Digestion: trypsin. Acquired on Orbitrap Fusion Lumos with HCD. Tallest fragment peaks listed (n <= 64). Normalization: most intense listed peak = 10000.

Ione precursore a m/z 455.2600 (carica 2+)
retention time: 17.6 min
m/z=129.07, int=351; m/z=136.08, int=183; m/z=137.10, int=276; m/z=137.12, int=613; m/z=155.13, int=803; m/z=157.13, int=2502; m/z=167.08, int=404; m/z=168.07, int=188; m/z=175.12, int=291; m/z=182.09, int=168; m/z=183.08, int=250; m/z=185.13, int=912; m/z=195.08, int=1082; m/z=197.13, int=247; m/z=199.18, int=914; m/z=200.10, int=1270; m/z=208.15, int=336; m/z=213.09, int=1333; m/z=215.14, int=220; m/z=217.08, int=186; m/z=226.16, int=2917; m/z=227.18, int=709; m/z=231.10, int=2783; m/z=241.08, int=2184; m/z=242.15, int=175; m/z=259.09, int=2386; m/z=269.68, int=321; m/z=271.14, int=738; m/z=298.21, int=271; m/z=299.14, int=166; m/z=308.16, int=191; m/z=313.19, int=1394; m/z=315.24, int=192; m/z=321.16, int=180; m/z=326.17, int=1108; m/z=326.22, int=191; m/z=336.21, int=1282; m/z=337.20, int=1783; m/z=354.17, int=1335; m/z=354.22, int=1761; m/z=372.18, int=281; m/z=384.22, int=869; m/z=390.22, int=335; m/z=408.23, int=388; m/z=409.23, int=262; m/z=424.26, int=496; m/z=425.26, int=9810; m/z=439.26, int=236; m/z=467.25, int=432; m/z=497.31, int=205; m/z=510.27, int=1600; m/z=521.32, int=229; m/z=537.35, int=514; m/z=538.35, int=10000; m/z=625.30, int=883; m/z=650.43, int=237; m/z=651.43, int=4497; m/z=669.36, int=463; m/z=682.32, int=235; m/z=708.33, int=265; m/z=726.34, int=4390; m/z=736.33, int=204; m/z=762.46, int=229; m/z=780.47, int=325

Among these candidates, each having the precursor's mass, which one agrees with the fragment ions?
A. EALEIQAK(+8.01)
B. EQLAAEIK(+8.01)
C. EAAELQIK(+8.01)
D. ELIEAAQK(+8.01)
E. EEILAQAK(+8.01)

Answer: E, EEILAQAK(+8.01). Per candidate, the matched b and y ions number 4 for A, 2 for B, 2 for C, 4 for D and 11 for E.

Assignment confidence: near certain
Peak assignments: y1 155.13, y2 226.16, y3 354.22, y4 425.26, y5 538.35, y5(2+) 269.68, y6 651.43, y6(2+) 326.22, y7 780.47, b2 259.09, b3 372.18, y1-18 137.12, y2-18 208.15, y3-18 336.21, y3-17 337.20, y4-17 408.23, y5-17 521.32, y7-18 762.46, b2-18 241.08, b3-18 354.17, b4-18 467.25, a2 231.10, internal LA-28 157.13, internal LA 185.13, internal IL-28 199.18, internal AQ 200.10, internal IL 227.18, internal AQA 271.14, internal ILA 298.21, internal LAQ 313.19, internal LAQA 384.22